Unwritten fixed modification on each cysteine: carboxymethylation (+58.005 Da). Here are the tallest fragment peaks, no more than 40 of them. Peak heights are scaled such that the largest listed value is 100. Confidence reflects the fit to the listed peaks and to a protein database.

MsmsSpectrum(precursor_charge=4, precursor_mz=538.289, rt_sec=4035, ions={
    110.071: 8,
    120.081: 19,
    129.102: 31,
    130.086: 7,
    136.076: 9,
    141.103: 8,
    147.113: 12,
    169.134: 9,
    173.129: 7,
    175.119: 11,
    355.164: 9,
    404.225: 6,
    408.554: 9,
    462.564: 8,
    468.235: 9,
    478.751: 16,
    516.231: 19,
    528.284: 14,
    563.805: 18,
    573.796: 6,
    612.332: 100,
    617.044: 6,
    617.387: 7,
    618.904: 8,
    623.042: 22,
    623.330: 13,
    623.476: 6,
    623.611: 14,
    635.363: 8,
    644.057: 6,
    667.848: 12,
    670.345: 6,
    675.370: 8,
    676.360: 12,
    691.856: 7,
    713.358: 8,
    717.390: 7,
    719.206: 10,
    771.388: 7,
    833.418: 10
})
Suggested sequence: IKSPFPEQPAVSAGERPPSR
Conf.: 90%
Competing matches: none close
Molecular formula: C95H152N28O29 | Share of listed intensity explained: 42% | From protein: Thrombospondin type-1 domain-containing protein 1 (THSD1, Q9NS62) | Protein positions: 587-606 | Organism: Homo sapiens
Matched peaks:
ion	m/z
imm(F)	120.081
y1+	175.119
internal-PEQ	355.164
y12+++	408.554
y9++	478.751
y10++	528.284
y11++	563.805
y12++	612.332
y13++	676.360
precursor+++	717.390

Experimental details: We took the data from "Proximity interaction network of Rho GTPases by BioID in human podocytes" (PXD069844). The biological material was derived from Homo sapiens. Conditions of this sample: material: immortalized podocytes, streptavidin pulldown; treatment: BioID bait Cdc42; genotype: wild type. The digest was prepared with trypsin. Mass spectrometer used: Orbitrap Fusion.